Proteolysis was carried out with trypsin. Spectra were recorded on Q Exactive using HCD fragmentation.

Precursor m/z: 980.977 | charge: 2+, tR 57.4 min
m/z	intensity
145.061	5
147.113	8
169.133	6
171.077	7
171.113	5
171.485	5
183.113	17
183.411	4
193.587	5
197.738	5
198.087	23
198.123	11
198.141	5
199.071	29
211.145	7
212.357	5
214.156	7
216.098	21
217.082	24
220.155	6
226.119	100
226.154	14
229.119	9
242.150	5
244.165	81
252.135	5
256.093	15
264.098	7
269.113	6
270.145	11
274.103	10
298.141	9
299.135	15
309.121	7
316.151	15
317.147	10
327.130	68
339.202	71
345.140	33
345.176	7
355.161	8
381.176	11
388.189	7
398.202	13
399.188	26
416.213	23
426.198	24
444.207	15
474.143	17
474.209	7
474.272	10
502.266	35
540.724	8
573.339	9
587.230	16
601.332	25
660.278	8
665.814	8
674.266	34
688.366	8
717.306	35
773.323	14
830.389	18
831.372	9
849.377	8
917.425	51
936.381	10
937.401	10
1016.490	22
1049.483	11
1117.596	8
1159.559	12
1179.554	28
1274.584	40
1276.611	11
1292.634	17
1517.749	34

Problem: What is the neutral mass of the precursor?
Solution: Using (m/z − 1.00728) × 2, the mass is 1959.939 Da.

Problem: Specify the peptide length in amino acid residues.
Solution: Peptide length = 19 residues.

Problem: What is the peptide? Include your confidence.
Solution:
1. AGSEVPQLYVSLGGEDDPK, probability 0.99

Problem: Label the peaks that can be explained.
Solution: y1 at 147.11, b3-H2O at 198.09, b3 at 216.10, y2-H2O at 226.15, y2 at 244.17, int(GSE-H2O) at 256.09, int(GSE) at 274.10, int(SEV-H2O) at 298.14, int(SEV) at 316.15, a4 at 317.15, b4-H2O at 327.13, int(PQL) at 339.20, b4 at 345.14, a5 at 416.21, b5-H2O at 426.20, b5 at 444.21, int(PQLY) at 502.27, int(PQLYV) at 601.33, y6 at 660.28, int(PQLYVS) at 688.37, y7 at 717.31, y8 at 830.39, y9 at 917.43, y10 at 1016.49, y11 at 1179.55, y12 at 1292.63, y14 at 1517.75

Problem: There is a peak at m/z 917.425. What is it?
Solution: The annotation at m/z 917.425 is y9, which stands for the last 9 residues (SLGGEDDPK), charge 1+.